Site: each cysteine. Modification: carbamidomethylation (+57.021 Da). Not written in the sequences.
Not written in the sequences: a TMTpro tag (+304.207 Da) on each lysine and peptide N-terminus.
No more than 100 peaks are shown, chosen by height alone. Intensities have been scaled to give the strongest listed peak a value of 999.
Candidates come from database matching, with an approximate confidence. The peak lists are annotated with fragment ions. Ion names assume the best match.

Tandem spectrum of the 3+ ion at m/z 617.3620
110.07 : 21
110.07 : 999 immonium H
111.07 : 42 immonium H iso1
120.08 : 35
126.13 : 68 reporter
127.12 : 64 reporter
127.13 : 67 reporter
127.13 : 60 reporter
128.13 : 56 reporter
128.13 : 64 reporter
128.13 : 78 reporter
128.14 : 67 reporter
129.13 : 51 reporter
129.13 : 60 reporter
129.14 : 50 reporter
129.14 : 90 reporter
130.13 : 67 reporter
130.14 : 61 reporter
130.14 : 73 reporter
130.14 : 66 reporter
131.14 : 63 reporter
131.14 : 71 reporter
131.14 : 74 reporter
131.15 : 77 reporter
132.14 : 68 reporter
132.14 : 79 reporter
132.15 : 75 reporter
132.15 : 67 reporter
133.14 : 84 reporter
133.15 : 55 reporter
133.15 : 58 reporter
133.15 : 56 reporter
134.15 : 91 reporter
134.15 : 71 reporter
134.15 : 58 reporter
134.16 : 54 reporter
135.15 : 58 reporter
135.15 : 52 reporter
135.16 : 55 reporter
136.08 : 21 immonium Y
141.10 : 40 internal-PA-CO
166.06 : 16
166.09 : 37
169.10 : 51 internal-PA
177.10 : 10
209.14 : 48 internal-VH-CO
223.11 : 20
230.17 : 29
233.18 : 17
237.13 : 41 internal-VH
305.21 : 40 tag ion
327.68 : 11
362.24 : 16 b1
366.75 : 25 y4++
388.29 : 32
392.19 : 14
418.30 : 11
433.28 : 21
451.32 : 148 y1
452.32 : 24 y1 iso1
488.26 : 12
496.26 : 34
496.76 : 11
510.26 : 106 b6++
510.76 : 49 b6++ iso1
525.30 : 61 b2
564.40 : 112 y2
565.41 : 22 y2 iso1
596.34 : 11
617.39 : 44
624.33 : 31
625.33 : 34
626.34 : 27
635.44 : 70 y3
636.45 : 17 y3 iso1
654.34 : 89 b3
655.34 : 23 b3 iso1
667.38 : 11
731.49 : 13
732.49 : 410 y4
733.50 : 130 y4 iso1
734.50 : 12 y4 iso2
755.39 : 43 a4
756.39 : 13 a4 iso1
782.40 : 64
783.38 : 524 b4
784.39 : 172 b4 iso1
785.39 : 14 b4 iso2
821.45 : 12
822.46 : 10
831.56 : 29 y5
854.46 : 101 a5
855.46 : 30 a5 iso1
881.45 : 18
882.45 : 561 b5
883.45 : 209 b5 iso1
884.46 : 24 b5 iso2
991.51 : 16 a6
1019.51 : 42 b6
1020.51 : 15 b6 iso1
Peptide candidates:
#1 GYEEVHVPALK, confident, 99%
PTMs: only the fixed ones; Error: +2.5 ppm; Matched intensity: 92%; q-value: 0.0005; Protein match: U5 small nuclear ribonucleoprotein 200 kDa helicase (SNRNP200, O75643); Taxon: Homo sapiens; Neutral mass: 1849.064 Da

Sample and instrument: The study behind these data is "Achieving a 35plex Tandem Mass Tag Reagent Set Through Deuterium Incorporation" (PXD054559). The sample was obtained from Homo sapiens. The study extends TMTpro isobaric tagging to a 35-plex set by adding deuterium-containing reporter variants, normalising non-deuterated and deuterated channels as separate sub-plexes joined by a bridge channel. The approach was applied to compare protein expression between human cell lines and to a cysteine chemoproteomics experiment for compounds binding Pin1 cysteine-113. Conditions of this sample: material: cells. The proteins were cleaved with trypsin. Acquired with HCD fragmentation.